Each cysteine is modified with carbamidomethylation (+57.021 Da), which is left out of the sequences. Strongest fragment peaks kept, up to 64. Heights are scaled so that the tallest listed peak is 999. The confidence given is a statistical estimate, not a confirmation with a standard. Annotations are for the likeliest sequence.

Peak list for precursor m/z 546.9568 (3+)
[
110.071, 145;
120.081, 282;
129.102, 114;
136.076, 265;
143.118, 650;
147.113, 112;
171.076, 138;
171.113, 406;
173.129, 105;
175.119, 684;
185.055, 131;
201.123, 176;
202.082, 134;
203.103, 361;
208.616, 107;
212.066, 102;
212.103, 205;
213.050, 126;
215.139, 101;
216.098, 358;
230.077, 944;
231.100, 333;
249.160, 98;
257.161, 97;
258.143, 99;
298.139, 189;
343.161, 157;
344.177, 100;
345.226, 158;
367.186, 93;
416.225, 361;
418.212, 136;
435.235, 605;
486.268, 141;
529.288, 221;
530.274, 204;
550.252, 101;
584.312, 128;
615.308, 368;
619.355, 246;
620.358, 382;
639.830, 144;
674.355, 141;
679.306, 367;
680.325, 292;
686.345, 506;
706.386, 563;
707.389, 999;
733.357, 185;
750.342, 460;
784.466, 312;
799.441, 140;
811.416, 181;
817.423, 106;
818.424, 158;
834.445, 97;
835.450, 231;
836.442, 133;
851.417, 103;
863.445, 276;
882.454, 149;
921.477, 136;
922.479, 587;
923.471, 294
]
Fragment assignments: Imm-H at 110.071 | y1 at 175.119 | a2 at 203.103 | b2 at 231.100 | b3 at 344.177 | y11^2+ at 584.312 | y12-NH3^2+ at 639.830 | y6 at 674.355 | y7 at 811.416 | y8 at 882.454
Assignment: TELQTALAHTQQAAR
Match confidence: 0.90
PTMs: none
Elemental formula: C68H115N23O24
Calculated mass: 1637.8485 Da
Precursor mass error: +0.0 ppm
Cleavages seen: 7 of 14
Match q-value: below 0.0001
Taxon: Bos taurus
Measured neutral mass: 1637.849 Da
Stretches of unproven order: T1-E2, T5-L7, T10-A14

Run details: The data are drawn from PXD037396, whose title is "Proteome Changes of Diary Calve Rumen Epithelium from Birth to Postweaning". The biological source of the sample is Bos taurus. Experimental condition: strain: Holstein; material: rumen epithelium. The digestion used trypsin. Fragmentation: HCD; instrument: Q Exactive HF.